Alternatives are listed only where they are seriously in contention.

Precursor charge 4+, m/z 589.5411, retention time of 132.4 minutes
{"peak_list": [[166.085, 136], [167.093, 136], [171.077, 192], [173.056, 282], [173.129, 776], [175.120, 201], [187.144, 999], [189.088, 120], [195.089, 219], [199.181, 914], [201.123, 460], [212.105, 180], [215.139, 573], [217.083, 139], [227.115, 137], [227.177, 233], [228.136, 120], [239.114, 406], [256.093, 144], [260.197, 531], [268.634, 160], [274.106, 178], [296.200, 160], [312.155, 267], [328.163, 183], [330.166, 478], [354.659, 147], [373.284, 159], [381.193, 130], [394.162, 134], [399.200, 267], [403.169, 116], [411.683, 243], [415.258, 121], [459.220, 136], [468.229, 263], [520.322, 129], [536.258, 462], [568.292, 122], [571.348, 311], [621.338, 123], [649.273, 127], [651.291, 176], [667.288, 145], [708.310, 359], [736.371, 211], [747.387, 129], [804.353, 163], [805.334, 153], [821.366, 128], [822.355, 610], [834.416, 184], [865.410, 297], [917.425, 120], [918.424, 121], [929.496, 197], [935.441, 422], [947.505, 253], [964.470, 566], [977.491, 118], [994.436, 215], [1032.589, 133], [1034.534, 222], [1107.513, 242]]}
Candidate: GDTSGAYRDALLSIINGN(+0.98)HATAH 0.99
Precursor mass error: +4.3 ppm
Matched intensity: 33%
Backbone bonds with an ion: 12 of 22
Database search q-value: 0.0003
Protein's organism: Caenorhabditis elegans
Marked peaks: y8 822.355; y5 536.258; y9 935.441; y7 708.310; b2 173.056; y4 399.200; y9++ 468.229; y8++ 411.683; b11 1107.513; b10 994.436; y3 328.163; b3 274.106; y6 651.291; y8-H2O 804.353; y5++ 268.634; y8-NH3 805.334; y7++ 354.659; b3-H2O 256.093; y2 227.115; y9-H2O++ 459.220; y4-H2O 381.193; y9-NH3 918.424; y9-H2O 917.425; y8-NH3++ 403.169

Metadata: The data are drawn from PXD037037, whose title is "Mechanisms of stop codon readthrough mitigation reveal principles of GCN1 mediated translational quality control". Species listed for the study: Caenorhabditis elegans and Homo sapiens. The digest was prepared with trypsin. Spectra were recorded on Q Exactive HF using HCD fragmentation.